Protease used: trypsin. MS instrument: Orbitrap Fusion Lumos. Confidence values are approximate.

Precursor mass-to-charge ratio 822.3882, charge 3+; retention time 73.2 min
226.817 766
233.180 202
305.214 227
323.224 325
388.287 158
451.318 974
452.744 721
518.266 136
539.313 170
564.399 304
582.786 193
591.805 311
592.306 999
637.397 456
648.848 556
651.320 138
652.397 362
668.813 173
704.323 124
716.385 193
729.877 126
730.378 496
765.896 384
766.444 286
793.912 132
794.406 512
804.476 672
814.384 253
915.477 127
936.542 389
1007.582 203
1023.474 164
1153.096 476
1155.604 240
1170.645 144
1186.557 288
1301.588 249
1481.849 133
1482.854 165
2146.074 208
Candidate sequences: {"(tmtpro)-SFIHDMEN(deam)GAMIYGAAYNR": 0.99}
Modified residues: a TMTpro tag on the N-terminus and deamidation on N8 | Elemental formula: C102[13C]7H162N26[15N]2O33S2 | Error: -2.0 ppm | Explained intensity: 23% | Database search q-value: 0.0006 | Protein match: Phospholipase D family protein (Bd1516, Q6MMV7) | Position in protein: 687-705 | Precursor neutral mass: 2464.143 Da
Assignments: cleaved tag (305.214), b(5)++ (452.744), b(6)++ (518.266), b(2) (539.313), b(7)++ (582.786), y(6) (651.320), b(3) (652.397), b(9)++ (668.813), b(10)++ (704.323), y(7) (814.384), y(11) (1186.557), y(12) (1301.588)